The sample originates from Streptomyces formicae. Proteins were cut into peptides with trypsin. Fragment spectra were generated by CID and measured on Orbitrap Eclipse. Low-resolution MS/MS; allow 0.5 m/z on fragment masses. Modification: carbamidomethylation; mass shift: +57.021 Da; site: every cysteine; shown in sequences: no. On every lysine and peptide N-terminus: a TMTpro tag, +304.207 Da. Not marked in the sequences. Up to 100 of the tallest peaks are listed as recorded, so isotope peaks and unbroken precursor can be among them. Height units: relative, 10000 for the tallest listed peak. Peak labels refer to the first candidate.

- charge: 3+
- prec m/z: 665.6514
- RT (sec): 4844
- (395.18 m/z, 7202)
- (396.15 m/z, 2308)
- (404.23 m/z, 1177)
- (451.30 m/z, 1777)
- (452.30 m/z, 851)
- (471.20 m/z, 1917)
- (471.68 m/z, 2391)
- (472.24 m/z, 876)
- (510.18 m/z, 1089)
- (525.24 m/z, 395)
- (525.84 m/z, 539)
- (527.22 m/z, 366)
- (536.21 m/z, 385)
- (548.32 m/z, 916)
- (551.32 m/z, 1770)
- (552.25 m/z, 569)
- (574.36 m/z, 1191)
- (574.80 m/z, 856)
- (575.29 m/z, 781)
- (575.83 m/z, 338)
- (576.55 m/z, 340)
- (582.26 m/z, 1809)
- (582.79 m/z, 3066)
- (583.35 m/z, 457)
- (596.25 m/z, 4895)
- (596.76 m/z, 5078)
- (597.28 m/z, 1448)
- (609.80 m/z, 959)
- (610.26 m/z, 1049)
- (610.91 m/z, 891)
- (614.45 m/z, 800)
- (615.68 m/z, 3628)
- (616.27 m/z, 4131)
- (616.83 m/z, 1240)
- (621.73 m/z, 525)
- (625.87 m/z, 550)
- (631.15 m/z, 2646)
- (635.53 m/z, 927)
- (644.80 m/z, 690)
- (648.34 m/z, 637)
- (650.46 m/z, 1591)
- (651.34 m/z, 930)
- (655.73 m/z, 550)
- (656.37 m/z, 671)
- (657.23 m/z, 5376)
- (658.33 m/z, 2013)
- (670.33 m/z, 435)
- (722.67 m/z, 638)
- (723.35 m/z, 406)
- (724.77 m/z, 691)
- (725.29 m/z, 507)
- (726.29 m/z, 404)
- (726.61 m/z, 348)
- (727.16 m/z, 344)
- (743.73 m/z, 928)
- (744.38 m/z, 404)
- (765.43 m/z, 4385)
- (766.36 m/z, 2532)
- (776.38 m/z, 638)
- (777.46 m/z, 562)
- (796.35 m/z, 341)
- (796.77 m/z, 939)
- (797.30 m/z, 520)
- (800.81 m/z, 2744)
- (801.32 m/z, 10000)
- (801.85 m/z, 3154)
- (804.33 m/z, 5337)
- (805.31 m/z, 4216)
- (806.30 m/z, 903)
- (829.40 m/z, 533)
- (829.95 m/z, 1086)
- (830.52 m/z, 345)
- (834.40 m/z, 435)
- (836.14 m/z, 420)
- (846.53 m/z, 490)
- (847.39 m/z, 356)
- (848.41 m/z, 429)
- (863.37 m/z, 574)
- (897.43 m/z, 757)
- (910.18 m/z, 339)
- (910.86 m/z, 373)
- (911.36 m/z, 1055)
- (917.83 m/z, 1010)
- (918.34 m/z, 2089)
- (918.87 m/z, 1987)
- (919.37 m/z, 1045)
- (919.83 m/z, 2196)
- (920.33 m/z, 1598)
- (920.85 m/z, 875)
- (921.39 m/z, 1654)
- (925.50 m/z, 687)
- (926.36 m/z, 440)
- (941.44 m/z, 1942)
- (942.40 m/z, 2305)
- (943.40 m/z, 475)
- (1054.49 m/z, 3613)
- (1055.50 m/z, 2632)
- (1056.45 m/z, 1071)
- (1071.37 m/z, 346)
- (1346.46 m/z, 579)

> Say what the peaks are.
y3 395.18, y4 510.18, y5 657.23, y6 804.33, y7 941.44, y7++ 471.68, y9++ 615.68, y12++ 796.77, b1 404.23, b2 551.32, b3 650.46, b4 765.43, b5 925.50, b6 1054.49, b7++ 596.76, b10++ 801.32, b11++ 829.40, b12++ 911.36, a5 897.43, y3 iso1 396.15, b2 iso1 552.25, y5 iso1 658.33, b4 iso1 766.36, b5 iso1 926.36, b6 iso1 1055.50

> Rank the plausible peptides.
VFVDCEHFFDGYR
How sure: very high

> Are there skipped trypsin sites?
No, none.

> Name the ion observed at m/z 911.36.
The annotation at m/z 911.36 is b12++, which stands for the first 12 residues (VFVDCEHFFDGY), charge 2+.